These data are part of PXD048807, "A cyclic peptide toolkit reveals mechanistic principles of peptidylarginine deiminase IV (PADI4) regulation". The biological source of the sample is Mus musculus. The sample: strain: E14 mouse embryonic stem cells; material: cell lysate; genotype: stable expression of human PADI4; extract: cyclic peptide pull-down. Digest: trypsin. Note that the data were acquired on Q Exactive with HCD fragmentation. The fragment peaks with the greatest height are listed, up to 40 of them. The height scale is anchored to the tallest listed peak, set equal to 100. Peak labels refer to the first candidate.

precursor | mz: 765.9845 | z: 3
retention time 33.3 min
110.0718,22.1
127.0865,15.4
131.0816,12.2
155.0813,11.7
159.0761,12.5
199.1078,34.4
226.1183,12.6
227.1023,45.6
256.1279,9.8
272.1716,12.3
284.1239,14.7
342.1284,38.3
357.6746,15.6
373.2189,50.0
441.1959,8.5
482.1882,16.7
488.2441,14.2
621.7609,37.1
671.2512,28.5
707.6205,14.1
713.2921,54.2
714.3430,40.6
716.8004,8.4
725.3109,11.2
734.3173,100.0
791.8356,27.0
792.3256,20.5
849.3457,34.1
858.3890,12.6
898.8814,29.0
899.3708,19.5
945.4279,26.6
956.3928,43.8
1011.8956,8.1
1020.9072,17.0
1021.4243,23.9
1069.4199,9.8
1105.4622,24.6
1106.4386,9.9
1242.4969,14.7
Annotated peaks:
110.0718 Imm-H
127.0865 int(GP-CO)
131.0816 a2
155.0813 int(GP)
159.0761 b2
199.1078 int(TP)
226.1183 int(PQ)
227.1023 int(PE)
256.1279 b3
272.1716 y2
284.1239 int(GPE)
342.1284 int(PED)
357.6746 y6++
373.2189 y3
441.1959 int(PEDV)
482.1882 b5-H2O
488.2441 y4
621.7609 y11++
671.2512 int(PEDVDD)
713.2921 y19+++
714.3430 y6
725.3109 y13-H2O++
734.3173 y13++
791.8356 y14++
849.3457 y15++
858.3890 y8
898.8814 y16++
945.4279 y9
956.3928 y17++
1011.8956 y18-H2O++
1020.9072 y18++
1105.4622 y10
Candidates:
- TGPEDVDDPQHC(cam)SGSPEDTPR | 99%
Theoretical neutral mass: 2294.9346 Da; Mass error: -1.3 ppm; Cleavages seen: 15 of 20; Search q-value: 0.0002; Precursor neutral mass: 2294.932 Da